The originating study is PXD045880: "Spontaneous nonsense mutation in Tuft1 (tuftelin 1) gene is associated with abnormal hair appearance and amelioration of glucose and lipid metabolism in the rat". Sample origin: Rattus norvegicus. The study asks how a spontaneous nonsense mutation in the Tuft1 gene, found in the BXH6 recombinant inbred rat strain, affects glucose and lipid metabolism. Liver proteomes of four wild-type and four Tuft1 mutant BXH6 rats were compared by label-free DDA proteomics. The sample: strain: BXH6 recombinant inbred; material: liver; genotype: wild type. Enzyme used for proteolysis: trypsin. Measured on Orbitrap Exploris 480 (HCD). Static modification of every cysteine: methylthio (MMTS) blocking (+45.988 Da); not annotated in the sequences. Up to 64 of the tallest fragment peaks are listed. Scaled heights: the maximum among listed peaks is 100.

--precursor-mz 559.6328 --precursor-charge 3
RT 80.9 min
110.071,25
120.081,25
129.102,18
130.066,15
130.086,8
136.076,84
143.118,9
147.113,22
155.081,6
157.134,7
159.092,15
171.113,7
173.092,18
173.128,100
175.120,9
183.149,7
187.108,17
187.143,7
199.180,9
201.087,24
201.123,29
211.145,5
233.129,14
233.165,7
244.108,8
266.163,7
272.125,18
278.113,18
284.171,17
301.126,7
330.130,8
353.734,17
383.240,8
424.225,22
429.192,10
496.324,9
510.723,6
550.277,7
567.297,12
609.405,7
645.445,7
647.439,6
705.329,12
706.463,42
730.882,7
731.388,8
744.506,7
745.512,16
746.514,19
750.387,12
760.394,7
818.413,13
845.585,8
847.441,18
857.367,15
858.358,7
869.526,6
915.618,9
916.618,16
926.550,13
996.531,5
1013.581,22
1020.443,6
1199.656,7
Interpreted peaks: y_1 at 147.113, y_2 at 284.171, y_3 at 383.240, y_4 at 496.324, y_5 at 609.405, y_6 at 706.463, y_6++ at 353.734, y_7 at 869.526, y_8 at 926.550, y_9 at 1013.581, y_10 at 1199.656, b_2 at 201.123, y_1-H2O at 129.102, y_1-NH3 at 130.086, y_2-H2O at 266.163, a_2 at 173.128, int PL-CO at 183.149, int PL at 211.145, int YN at 278.113, immonium H at 110.071, immonium Y at 136.076, immonium W at 159.092
Assignment: TVYNWSGYPLLVHK (99%)
Chemical formula: C81H117N19O20; Theoretical neutral mass: 1675.8722 Da; Precursor mass error: +2.6 ppm; Explained intensity: 51%; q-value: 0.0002; Measured neutral mass: 1675.877 Da; Order not shown by the fragments: T1-V2, Y3-N4